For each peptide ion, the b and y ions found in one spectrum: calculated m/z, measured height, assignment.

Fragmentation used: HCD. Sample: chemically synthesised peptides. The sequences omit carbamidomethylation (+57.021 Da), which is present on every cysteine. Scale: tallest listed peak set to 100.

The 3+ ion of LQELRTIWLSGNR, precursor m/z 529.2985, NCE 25
175.12 1 y1
217.11 1 y4(2+)
242.15 18 b2
273.65 3 y5(2+)
289.16 1 y2
320.69 1 b5(2+)
346.18 7 y3
366.69 6 y6(2+)
371.19 3 b3
371.22 5 b6(2+)
423.24 1 y7(2+)
427.76 6 b7(2+)
433.22 36 y4
484.28 1 b4
520.80 12 b8(2+)
546.30 21 y5
551.81 4 y9(2+)
577.34 5 b9(2+)
608.35 14 y10(2+)
620.86 1 b10(2+)
640.38 1 b5
672.87 100 y11(2+)
706.39 1 b12(2+)
732.38 22 y6
736.90 26 y12(2+)
741.43 6 b6
845.46 1 y7
854.51 12 b7
946.51 1 y8
1040.59 6 b8
1153.67 1 b9

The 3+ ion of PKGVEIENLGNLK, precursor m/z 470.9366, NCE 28
147.11 10 y1
226.15 8 b2
256.15 6 b5(2+)
260.20 8 y2
272.68 6 y5(2+)
283.18 2 b3
312.69 18 b6(2+)
329.70 5 y6(2+)
374.24 6 y3
377.21 13 b7(2+)
382.24 7 b4
431.26 100 y4
434.23 15 b8(2+)
450.76 3 y8(2+)
490.77 3 b9(2+)
511.29 48 b5
544.35 39 y5
624.37 33 b6
632.85 2 b12(2+)
657.37 3 y12(2+)
658.39 78 y6
753.41 13 b7
787.43 27 y7
867.46 18 b8
900.51 3 y8

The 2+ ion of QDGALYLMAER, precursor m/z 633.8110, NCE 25
175.12 9 y1
244.09 19 b2
301.11 8 b3
304.16 5 y2
372.15 16 b4
375.20 20 y3
448.24 4 y7(2+)
485.24 8 b5
506.24 39 y4
619.32 80 y5
782.39 100 y6
895.47 53 y7
966.51 8 y8
1023.53 40 y9
1138.56 23 y10

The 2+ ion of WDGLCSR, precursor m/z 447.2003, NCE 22
175.12 3 y1
262.15 7 y2
268.14 1 y4(2+)
296.65 1 y5(2+)
302.11 25 b2
359.14 6 b3
422.18 32 y3
472.22 2 b4
535.27 15 y4
592.29 100 y5
707.31 72 y6

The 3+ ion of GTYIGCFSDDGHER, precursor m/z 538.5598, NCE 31
159.08 10 b2
175.12 6 y1
249.62 1 y4(2+)
304.16 6 y2
307.14 3 y5(2+)
322.14 11 b3
364.65 2 y6(2+)
408.17 5 y7(2+)
435.22 1 b4
441.22 4 y3
481.70 22 y8(2+)
498.24 24 y4
561.72 22 y9(2+)
590.23 100 y10(2+)
613.27 19 y5
646.77 29 y11(2+)
728.30 30 y6
728.30 30 y12(2+)
815.33 61 y7
962.40 52 y8
1122.43 4 y9
1179.45 21 y10

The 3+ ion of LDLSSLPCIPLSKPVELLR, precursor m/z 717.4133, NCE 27
175.12 2 y1
229.12 12 b2
342.20 7 b3
429.23 5 b4
516.27 4 b5
576.36 5 y10(2+)
629.35 5 b6
761.44 100 y13(2+)
817.99 15 y14(2+)
861.50 26 y15(2+)
905.02 40 y16(2+)
961.56 13 y17(2+)
1019.07 7 y18(2+)
1151.71 18 y10

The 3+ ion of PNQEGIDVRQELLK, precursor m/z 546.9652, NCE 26
147.11 10 y1
212.10 14 b2
260.20 3 y2
340.16 6 b3
373.28 1 y3
443.28 100 y7(2+)
469.20 4 b4
500.79 2 y8(2+)
585.85 15 y10(2+)
633.81 7 b11(2+)
639.31 1 b6
650.37 17 y11(2+)
690.35 9 b12(2+)
714.40 30 y12(2+)
746.89 3 b13(2+)
754.34 24 b7
771.42 44 y13(2+)
885.55 1 y7

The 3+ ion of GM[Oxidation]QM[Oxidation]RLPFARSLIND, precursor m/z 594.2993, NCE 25
134.04 20 y1
205.06 9 b2
248.09 42 y2
318.63 16 b5(2+)
333.12 2 b3
361.17 59 y3
375.18 22 b6(2+)
423.70 11 b7(2+)
474.26 4 y4
480.16 1 b4
497.24 6 b8(2+)
516.78 6 y9(2+)
532.75 2 b9(2+)
610.80 2 b10(2+)
636.26 5 b5
651.37 3 y11(2+)
654.32 3 b11(2+)
710.86 35 b12(2+)
717.39 3 y6
724.89 6 y12(2+)
749.34 11 b6
767.41 100 b13(2+)
788.43 7 y7
788.92 20 y13(2+)
824.43 33 b14(2+)
935.49 6 y8
1032.55 21 y9